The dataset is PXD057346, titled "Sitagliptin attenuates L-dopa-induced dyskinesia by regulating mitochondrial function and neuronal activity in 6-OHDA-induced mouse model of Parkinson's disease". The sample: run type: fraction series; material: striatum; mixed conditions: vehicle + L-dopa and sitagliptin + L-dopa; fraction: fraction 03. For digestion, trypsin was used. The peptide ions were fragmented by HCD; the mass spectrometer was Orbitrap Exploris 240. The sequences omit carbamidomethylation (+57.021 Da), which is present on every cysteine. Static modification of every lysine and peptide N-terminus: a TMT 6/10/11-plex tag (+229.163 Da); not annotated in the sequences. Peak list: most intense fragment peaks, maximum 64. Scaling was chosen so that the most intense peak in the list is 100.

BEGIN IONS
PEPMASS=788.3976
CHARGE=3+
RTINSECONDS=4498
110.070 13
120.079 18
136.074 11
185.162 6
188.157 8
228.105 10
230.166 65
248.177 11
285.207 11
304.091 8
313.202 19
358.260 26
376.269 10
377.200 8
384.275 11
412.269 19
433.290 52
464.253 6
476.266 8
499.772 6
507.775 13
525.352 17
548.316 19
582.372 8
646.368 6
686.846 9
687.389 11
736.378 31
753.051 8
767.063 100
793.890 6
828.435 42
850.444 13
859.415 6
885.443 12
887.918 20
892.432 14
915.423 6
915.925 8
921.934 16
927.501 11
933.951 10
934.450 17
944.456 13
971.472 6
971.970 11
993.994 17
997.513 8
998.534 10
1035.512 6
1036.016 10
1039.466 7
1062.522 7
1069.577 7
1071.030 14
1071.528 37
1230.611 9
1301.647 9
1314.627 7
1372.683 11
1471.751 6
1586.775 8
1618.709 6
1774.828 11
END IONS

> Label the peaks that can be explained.
376.269: y1 | 433.290: y2 | 548.316: y3 | 507.775: y6^2+ | 1230.611: y8 | 1301.647: y9 | 1372.683: y10 | 686.846: y10^2+ | 1471.751: y11 | 736.378: y11^2+ | 1586.775: y12 | 793.890: y12^2+ | 859.415: y13^2+ | 1774.828: y14 | 887.918: y14^2+ | 944.456: y15^2+ | 993.994: y16^2+ | 377.200: b1 | 476.266: b2 | 646.368: b4 | 892.432: b6 | 358.260: y1-H2O | 687.389: y4-NH3 | 850.444: y5-NH3 | 997.513: y6-NH3 | 412.269: b2-CH4SO | 525.352: b3-CH4SO | 582.372: b4-CH4SO | 828.435: b6-CH4SO | 927.501: b7-CH4SO | 998.534: b8-CH4SO | 1069.577: b9-CH4SO | 767.063: precursor-CH4SO^3+ | 304.091: GMD internal | 120.079: F immonium | 136.074: Y immonium | 230.166: cleaved tag

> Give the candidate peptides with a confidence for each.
{"M[Oxidation]VIGMDVAASEFYRDGK": 0.99}

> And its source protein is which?
Gamma-enolase (Eno2, P17183), residues 240 to 256.

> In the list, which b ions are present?
b1, b2, b4 and b6.

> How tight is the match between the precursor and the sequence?
That is an error of -15.1 ppm, since the calculated m/z is 788.4095.